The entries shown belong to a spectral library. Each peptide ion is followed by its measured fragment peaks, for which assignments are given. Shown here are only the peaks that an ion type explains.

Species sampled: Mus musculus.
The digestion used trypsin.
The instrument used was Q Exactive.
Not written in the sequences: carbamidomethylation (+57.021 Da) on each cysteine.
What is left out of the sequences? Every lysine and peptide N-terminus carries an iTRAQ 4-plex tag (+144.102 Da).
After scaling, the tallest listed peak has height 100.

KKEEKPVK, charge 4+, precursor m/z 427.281
- [291.215, 100] = y1
- [487.336, 75] = y3
- [390.283, 24] = y2
- [145.108, 22] = intact tag
- [474.298, 21] = b4++
- [645.412, 16] = y7++
- [380.271, 15] = y4++
- [803.487, 14] = internal KEEK
- [409.777, 14] = b3++
- [708.959, 11] = b7++ 13C
- [708.457, 9] = b7++
- [636.407, 9] = y7-H2O++
- [407.267, 8] = b5+++
- [444.791, 8] = y5++
- [102.055, 6] = immonium E
- [472.641, 6] = b7+++
- [509.315, 6] = y6++
Match confidence: 99%

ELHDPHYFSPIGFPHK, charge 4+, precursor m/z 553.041
- [639.322, 100] = b4
- [525.328, 80] = y3
- [291.215, 79] = y1
- [120.081, 59] = immonium F
- [235.119, 54] = internal PH
- [263.167, 52] = y3++
- [428.274, 50] = y2
- [214.641, 36] = y2++
- [110.071, 30] = immonium H
- [387.237, 24] = b2
- [729.417, 21] = y5
- [207.124, 20] = internal PH-CO
- [274.152, 20] = b1
- [626.798, 18] = b9-H2O++
- [437.220, 16] = b6++
- [632.283, 16] = internal PHYFS
- [145.108, 15] = intact tag
- [136.076, 15] = immonium Y
- [524.293, 14] = b3
- [635.803, 14] = b9++
- [470.280, 14] = y7++
- [183.149, 12] = internal PI-CO
- [496.301, 12] = a3
- [283.144, 10] = internal YF-CO
- [246.157, 10] = a1
- [518.752, 9] = b7++
- [268.165, 8] = internal PIG
- [513.796, 8] = y8++
- [939.553, 7] = y7
- [398.180, 7] = internal PHY
- [366.177, 7] = internal LHD
- [424.202, 6] = b9+++
- [592.286, 6] = b8++
- [301.130, 6] = internal HY
- [320.164, 5] = b4++
- [253.093, 5] = internal HD
- [842.500, 5] = y6
- [311.139, 5] = internal YF
- [211.144, 5] = internal PI
Match confidence: 99%

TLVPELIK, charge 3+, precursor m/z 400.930
- [291.215, 100] = y1
- [458.309, 69] = b3
- [359.241, 58] = b2
- [404.298, 53] = y2
- [430.314, 24] = a3
- [145.109, 23] = intact tag
- [246.157, 22] = b1
- [227.103, 17] = internal PE
- [517.383, 16] = y3
- [628.417, 11] = y4-H2O
- [199.180, 10] = internal LI-CO
- [199.107, 10] = internal PE-CO
- [331.246, 9] = a2
- [218.162, 8] = a1
- [684.402, 7] = b5
- [102.055, 6] = immonium E
- [227.175, 6] = internal LI
- [341.230, 4] = b2-H2O
- [274.188, 4] = y1-NH3
- [646.425, 3] = y4
Match confidence: 99%

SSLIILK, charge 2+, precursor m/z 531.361
- [291.215, 100] = y1
- [404.299, 89] = y2
- [432.258, 76] = b3
- [517.384, 71] = y3
- [545.343, 49] = b4
- [630.469, 36] = y4
- [404.263, 31] = a3
- [145.108, 29] = intact tag
- [319.173, 22] = b2
- [232.141, 20] = b1
- [830.585, 20] = y6
- [658.429, 17] = b5
- [414.248, 12] = b3-H2O
- [743.553, 10] = y5
- [204.146, 10] = a1
- [314.207, 10] = internal SLI
- [517.347, 9] = a4
- [522.358, 7] = parent-H2O++
- [199.181, 5] = internal LI-CO
- [301.163, 5] = b2-H2O
- [227.175, 5] = internal LI
- [201.123, 4] = internal SL
- [771.511, 3] = b6
- [291.178, 3] = a2
- [427.291, 3] = internal SLII
Match confidence: 99%

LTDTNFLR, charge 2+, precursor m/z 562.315
- [866.437, 100] = y7
- [650.362, 93] = y5
- [175.119, 66] = y1
- [145.108, 49] = intact tag
- [689.359, 37] = b5
- [474.269, 34] = b3
- [120.081, 33] = immonium F
- [765.389, 22] = y6
- [836.428, 15] = b6
- [553.309, 15] = parent-H2O++
- [258.193, 14] = b1
- [230.198, 13] = a1
- [158.092, 12] = y1-NH3
- [271.176, 11] = y2-NH3
- [808.434, 9] = a6
- [549.315, 8] = y4
- [532.287, 8] = y4-NH3
- [671.348, 7] = b5-H2O
- [288.203, 7] = y2
- [575.316, 7] = b4
- [418.245, 6] = y3-NH3
- [216.098, 6] = internal TN
- [363.166, 6] = internal TNF
- [557.304, 5] = b4-H2O
- [435.271, 5] = y3
- [848.427, 4] = y7-H2O
Match confidence: 99%